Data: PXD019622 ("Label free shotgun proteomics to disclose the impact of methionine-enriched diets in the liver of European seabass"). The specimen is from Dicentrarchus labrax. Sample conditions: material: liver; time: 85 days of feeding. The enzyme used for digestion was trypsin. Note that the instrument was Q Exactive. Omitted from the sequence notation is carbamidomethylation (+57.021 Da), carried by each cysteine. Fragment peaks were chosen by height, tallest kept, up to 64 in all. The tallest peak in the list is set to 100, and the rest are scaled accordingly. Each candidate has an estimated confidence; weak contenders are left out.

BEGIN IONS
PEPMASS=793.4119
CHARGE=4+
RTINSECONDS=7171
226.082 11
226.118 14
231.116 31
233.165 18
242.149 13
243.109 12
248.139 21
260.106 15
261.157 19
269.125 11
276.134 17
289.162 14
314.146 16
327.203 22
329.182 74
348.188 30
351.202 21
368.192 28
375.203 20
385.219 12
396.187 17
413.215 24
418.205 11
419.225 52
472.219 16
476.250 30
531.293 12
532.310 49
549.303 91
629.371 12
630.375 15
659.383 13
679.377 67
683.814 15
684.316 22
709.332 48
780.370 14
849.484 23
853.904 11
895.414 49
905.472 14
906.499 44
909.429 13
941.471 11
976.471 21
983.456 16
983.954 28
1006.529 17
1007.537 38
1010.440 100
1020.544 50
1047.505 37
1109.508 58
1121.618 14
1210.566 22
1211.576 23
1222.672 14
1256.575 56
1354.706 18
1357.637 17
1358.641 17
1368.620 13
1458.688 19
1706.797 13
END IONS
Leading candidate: NVISKDLEEETGLHTGWIQNGGLFIASNK (high)
Molecular formula: C140H220N38O46
Calculated mass: 3169.6044 Da
Error: +4.4 ppm
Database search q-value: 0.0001
Neutral mass: 3169.618 Da
Residues the ladder does not order: N1-I3, S4-D6, L7-E10, T11-Q19, G22-L23, N28-K29
Ion assignments:
y2+ 261.157
b3+ 327.203
b6++ 329.182
y3+ 348.188
internal-GGLF 375.203
internal-IQNG 413.215
y4+ 419.225
y5+ 532.310
y6+ 679.377
y8+ 849.484
y9+ 906.499
y19++ 1007.537
y10+ 1020.544
Likely also present: SIQFVDWCPTGFK (2+), giving y3+ 351.202, b4+ 476.250, y5+ 549.303, y6+ 709.332, y7+ 895.414, y8+ 1010.440, y9+ 1109.508, y10+ 1256.575